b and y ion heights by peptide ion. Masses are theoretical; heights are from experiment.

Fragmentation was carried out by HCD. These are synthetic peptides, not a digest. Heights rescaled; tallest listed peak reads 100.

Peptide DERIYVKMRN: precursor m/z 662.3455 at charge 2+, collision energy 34
133.061	35	y1
245.077	12	b2
401.178	14	b3
540.311	15	y8++
596.319	60	b9++
604.832	100	y9++
647.366	5	y5
810.429	12	y6
923.513	5	y7

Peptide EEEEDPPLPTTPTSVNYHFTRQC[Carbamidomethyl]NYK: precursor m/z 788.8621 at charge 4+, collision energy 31
147.113	4	y1
259.092	27	b2
310.176	3	y2
388.135	10	b3
424.219	6	y3
517.178	4	b4
558.766	2	y8++
584.250	3	y4
606.618	1	y14+++
627.296	6	y9++
632.205	24	b5
638.969	25	y15+++
672.651	8	y16+++
708.828	3	y10++
729.257	35	b6
738.685	18	y18+++
765.849	10	y11++
815.383	8	y12++
826.310	13	b7
841.081	40	y21+++
858.899	15	y13++
868.409	3	y6
909.423	14	y14++
910.410	6	b23+++
939.394	38	b8
957.949	100	y15++
969.457	5	y7
1008.466	23	y25+++
1008.473	23	y16++
1058.997	15	y17++
1107.523	54	y18++
1116.526	7	y8
1164.066	3	y19++
1212.592	3	y20++
1238.542	2	b11
1253.584	7	y9
1416.648	3	y10
1530.691	3	y11
1914.892	1	y15

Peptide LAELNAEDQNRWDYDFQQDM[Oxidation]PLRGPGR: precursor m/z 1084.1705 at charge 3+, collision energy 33
175.119	20	y1
185.128	50	b2
271.662	3	y5++
314.171	55	b3
329.193	11	y3
376.730	23	y7++
386.215	41	y4
427.255	6	b4
450.248	100	y8++
507.761	5	y9++
612.335	5	b6
709.354	62	y12++
752.453	6	y7
778.360	23	b13++
848.399	29	y14++
856.405	11	b8
1555.714	37	b13
1833.804	19	b15

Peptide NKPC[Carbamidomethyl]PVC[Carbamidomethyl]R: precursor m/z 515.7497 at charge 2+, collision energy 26
175.119	2	y1
243.145	14	b2
394.681	26	y6++
458.728	7	y7++
531.271	7	y4
691.301	3	y5
788.354	100	y6

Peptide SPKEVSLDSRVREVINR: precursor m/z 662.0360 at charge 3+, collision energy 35
157.097	33	b3++
175.119	72	y1
185.092	13	b2
313.187	7	b3
442.230	21	b4
521.317	4	y8++
541.298	9	b5
564.833	48	y9++
622.347	100	y10++
628.330	4	b6
630.357	7	y5
678.889	3	y11++
722.405	14	y12++
771.939	20	y13++
836.460	18	y14++
856.441	4	b8
900.508	10	y15++
905.495	9	b16++

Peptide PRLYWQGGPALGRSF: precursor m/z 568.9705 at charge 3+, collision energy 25
166.086	28	y1
253.118	6	y2
254.161	3	b2
290.166	4	y5++
358.698	12	b5++
374.211	100	y7++
402.722	17	y8++
409.219	6	y3
422.727	30	b6++
431.233	5	y9++
451.238	9	b7++
466.241	60	y4
479.748	23	b8++
495.262	6	y10++
528.275	6	b9++
530.309	12	b4
563.793	16	b10++
579.325	46	y5
588.301	4	y11++
620.335	8	b11++
650.362	23	y6
716.388	24	b5
747.415	63	y7
770.413	3	b14++
804.426	16	y14++
804.436	16	y8
844.446	20	b6
861.458	56	y9
901.468	16	b7
958.489	49	b8
989.516	4	y10
1126.579	4	b10

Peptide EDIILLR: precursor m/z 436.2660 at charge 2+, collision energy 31
175.119	23	y1
245.077	21	b2
257.689	2	y4++
288.203	30	y2
358.161	5	b3
401.287	100	y3
514.371	81	y4
627.455	25	y5
742.482	8	y6

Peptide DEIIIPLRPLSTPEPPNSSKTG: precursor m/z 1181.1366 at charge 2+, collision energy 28
245.077	10	b2
305.182	8	y3
358.161	50	b3
392.214	6	y4
471.245	65	b4
479.246	6	y5
584.329	16	b5
681.382	1	b6
690.342	5	y7
787.394	100	y8
889.476	48	y17++
946.018	17	y18++
950.567	11	b8
985.533	1	b18++
1002.560	9	y19++
1013.490	16	y10
1059.102	12	y20++
1114.537	4	y11
1123.623	24	y21++
1143.621	25	b21++
1160.704	6	b10
1201.570	3	y12
1247.736	3	b11
1348.783	7	b12
1411.706	2	y14
1574.879	4	b14

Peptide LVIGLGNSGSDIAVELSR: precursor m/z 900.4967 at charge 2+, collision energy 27
175.119	7	y1
213.160	54	b2
262.151	11	y2
375.235	24	y3
383.265	47	b4
496.349	18	b5
504.278	44	y4
553.371	12	b6
603.346	18	y5
674.383	38	y6
737.878	15	y15++
794.420	75	y16++
902.494	23	y8
1046.548	46	y10
1133.580	43	y11
1247.623	28	y12
1304.644	100	y13
1417.728	14	y14
1474.750	52	y15

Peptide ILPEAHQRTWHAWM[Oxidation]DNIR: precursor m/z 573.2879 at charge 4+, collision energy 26
175.119	1	y1
227.175	10	b2
402.246	1	y3
425.697	1	y6++
461.216	1	y7++
501.242	2	y11+++
529.745	1	y8++
589.615	1	y13+++
613.294	4	y14+++
656.308	3	y15+++
664.308	2	y5
688.659	100	y16+++
726.353	5	y17+++
751.359	1	y11++
850.388	1	y6
883.918	1	y13++
919.437	2	y14++
921.425	1	y7

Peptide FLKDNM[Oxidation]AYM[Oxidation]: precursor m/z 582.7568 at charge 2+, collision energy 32
166.053	100	y1
261.160	8	b2
329.117	39	y2
383.184	13	b6++
389.255	1	b3
400.154	4	y3
418.702	3	b7++
500.234	1	b8++
504.282	5	b4
547.189	2	y4
618.325	5	b5
765.360	7	b6
836.397	15	b7
904.354	12	y7
999.460	5	b8
1017.438	3	y8

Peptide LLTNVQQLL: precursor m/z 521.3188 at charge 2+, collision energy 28
132.102	15	y1
227.175	25	b2
245.186	18	y2
442.266	4	b4
797.452	16	b7
815.462	100	y7
910.536	11	b8
928.546	23	y8

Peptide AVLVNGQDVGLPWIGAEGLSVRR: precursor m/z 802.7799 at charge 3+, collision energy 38
171.113	100	b2
175.119	46	y1
284.197	76	b3
383.265	11	b4
529.309	5	y10++
670.875	79	y12++
687.426	17	y6
727.417	6	y13++
755.928	42	y14++
805.462	85	y15++
862.976	30	y16++
927.005	13	y17++
944.527	20	y9
955.516	37	y18++
1012.537	61	y19++
1057.611	9	y10
1062.071	19	y20++
1340.743	18	y12